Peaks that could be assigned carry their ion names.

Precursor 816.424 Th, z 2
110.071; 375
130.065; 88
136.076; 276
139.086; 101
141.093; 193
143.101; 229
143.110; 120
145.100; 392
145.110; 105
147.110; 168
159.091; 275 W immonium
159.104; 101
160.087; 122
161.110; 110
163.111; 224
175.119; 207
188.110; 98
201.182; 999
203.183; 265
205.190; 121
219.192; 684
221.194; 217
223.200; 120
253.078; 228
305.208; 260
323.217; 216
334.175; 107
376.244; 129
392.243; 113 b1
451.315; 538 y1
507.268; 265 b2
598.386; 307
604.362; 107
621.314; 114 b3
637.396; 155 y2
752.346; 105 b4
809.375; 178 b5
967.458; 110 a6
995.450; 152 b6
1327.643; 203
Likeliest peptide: [+304.2054]-SDNMGWWK[+304.2054] 99%
Modified residues: an iTRAQ 8-plex tag on the N-terminus and an iTRAQ 8-plex tag on K8
Calculated monoisotopic mass: 1630.8387 Da
Bonds covered: 7 of 7
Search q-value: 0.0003
Observed mass: 1630.833 Da
Stretches of unproven order: none

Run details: The origin of the sample is Penaeus vannamei. Conditions of this sample: material: hepatopancreas; treatment: white spot syndrome virus infection; time: 12 h post infection. The protease used was trypsin. The peptides were measured on Q Exactive HF.